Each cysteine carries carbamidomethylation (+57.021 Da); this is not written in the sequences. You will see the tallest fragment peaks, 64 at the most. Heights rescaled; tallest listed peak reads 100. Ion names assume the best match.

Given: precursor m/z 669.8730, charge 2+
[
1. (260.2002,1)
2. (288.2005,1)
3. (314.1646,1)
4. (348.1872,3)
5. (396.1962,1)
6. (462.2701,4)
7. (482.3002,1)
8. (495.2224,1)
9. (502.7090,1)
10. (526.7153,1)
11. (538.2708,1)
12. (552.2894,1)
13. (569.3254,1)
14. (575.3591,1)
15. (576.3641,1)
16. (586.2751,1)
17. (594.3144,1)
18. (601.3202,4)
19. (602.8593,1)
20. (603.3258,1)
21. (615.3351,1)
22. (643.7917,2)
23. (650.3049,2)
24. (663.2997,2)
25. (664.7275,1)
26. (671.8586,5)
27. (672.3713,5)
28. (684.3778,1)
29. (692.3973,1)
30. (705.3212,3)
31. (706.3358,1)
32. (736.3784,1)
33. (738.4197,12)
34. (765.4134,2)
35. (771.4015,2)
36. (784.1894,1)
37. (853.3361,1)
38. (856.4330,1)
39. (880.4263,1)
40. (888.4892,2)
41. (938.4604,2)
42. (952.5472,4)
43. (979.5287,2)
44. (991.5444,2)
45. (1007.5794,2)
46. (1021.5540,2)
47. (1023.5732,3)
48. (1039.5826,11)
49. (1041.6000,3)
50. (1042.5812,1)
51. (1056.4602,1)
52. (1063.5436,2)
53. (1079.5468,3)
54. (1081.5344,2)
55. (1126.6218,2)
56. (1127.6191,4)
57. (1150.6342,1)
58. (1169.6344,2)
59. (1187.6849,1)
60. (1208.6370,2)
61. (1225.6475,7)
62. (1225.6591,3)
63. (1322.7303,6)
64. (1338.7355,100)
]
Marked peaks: y2 +LK at 260.2002 | y4 +MA at 462.2701 | y5 +L at 575.3591 | y6 +Y at 738.4197 | y7 +K(+86.04) at 952.5472 | y8 +S at 1039.5826 | y10 +GE at 1225.6475 | b5 at 601.3202 | b9 at 1079.5468 | y9-18 at 1150.6342 | y10-17 at 1208.6370 | prec at 1338.7355
Hits:
- LGESK(+86.04)YLMALK - 90%
PTMs: hydroxyisobutyrylation on K5; Explained intensity: 62%; Protein: Methionine aminopeptidase 2 (Metap2, O08663); Position in protein: 423-433; Organism: Mus musculus; Neutral mass: 1337.731 Da; Order taken from the database: G2-E3, M8-A9, L10-K11

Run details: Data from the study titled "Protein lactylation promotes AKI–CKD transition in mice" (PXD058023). Sample species: Mus musculus. Experimental condition: material: kidney. Proteins were digested with trypsin. Spectrometer: timsTOF Pro. Fragments with a clear isotope pattern were recalculated as singly charged ions.